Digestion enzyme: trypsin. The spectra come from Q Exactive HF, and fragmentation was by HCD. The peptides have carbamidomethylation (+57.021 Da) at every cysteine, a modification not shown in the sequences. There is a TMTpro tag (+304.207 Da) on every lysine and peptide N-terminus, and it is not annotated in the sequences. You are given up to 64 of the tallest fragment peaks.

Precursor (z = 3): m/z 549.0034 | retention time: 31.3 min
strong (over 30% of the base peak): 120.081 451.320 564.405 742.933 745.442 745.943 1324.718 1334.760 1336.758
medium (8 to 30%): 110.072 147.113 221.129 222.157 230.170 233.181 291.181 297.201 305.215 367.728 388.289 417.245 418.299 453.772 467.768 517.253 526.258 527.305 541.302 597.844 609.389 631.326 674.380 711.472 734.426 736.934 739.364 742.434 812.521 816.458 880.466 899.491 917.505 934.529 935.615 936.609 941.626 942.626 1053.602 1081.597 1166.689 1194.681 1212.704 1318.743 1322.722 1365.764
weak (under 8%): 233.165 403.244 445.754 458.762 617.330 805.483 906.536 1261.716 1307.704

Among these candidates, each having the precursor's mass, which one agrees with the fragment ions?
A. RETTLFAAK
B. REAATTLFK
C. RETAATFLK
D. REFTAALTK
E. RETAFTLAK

(C)

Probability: 98%
Annotation:
120.081	imm(F)
305.215	whole tag
417.245	b(5)^2
451.320	y(1)
458.762	b(6)-18^2
467.768	b(6)^2
541.302	b(7)^2
564.405	y(2)
597.844	b(8)^2
674.380	b(3)-17
711.472	y(3)
812.521	y(4)
816.458	b(5)-17
906.536	a(6)
917.505	b(6)-17
934.529	b(6)
1053.602	a(7)
1081.597	b(7)
1166.689	a(8)
1194.681	b(8)